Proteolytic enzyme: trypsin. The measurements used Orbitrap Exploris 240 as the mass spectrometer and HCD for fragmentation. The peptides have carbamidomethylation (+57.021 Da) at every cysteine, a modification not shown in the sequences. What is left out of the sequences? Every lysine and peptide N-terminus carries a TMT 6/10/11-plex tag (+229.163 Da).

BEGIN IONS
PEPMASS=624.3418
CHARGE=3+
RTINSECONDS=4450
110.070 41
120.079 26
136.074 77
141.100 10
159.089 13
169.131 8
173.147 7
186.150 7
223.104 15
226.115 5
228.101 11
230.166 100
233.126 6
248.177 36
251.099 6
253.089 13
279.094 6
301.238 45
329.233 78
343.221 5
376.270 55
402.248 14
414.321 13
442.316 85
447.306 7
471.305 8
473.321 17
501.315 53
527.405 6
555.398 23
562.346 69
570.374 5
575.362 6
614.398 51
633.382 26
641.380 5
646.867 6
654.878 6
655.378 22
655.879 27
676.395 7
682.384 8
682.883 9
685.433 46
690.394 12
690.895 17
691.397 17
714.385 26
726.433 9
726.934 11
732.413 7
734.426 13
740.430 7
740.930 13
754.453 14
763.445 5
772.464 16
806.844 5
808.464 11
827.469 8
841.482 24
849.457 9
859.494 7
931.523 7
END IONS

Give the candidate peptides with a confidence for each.
#1 ATVLASSYDTAWK (99%)

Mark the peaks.
376.27 -> y1, 562.35 -> y2, 633.38 -> y3, 734.43 -> y4, 849.46 -> y5, 402.25 -> b2, 501.32 -> b3, 614.40 -> b4, 685.43 -> b5, 772.46 -> b6, 859.49 -> b7, 754.45 -> b6-H2O, 841.48 -> b7-H2O, 473.32 -> a3, 136.07 -> Y immonium, 159.09 -> W immonium, 230.17 -> intact tag